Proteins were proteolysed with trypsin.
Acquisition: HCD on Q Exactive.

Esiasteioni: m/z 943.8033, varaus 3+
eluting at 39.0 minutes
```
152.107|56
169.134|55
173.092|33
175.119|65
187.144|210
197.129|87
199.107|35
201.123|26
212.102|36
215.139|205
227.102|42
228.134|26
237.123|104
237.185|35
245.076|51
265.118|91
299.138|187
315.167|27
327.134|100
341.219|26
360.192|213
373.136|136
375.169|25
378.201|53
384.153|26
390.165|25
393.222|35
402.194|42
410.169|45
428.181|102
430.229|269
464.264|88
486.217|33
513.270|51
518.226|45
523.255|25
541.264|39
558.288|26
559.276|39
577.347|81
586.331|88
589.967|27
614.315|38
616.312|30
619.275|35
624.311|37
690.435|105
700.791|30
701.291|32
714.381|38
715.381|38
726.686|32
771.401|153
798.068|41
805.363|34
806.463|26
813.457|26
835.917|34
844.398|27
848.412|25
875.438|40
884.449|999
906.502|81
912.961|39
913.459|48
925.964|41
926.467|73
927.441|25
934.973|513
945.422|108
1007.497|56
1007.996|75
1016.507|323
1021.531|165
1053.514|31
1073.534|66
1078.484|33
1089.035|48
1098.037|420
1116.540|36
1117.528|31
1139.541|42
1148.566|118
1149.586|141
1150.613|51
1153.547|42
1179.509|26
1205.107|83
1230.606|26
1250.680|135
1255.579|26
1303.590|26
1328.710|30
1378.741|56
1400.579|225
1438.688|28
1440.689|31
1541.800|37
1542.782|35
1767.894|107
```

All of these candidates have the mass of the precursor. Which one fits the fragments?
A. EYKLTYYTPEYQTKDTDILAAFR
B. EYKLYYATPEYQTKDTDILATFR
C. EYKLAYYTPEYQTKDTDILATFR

EYKLTYYTPEYQTKDTDILAAFR, labeled A.

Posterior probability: 99%
Matched peaks:
mz,ion
175.119,y1
187.144,int(LT-CO)
197.129,int(LT-H2O)
199.107,int(TP)
215.139,int(LT)
227.102,int(PE)
265.118,a2
299.138,int(YY-CO)
327.134,int(YY)
360.192,int(LTY-H2O)
378.201,int(LTY)
390.165,int(PEY)
393.222,y3
410.169,int(TYY-H2O)
428.181,int(TYY)
464.264,y4
518.226,int(PEYQ)
523.255,b8-NH3++
541.264,int(LTYY)
577.347,y5
619.275,int(PEYQT)
690.435,y6
771.401,y13++
835.917,y14++
875.438,y15-H2O++
884.449,y15++
906.502,y8
925.964,y16-H2O++
926.467,y16-NH3++
934.973,y16++
1007.497,y17-H2O++
1007.996,y17-NH3++
1016.507,y17++
1021.531,y9
1089.035,y18-H2O++
1098.037,y18++
1139.541,y19-H2O++
1148.566,y19++
1205.107,y20++
1250.680,y11
1378.741,y12
1541.800,y13
1767.894,y15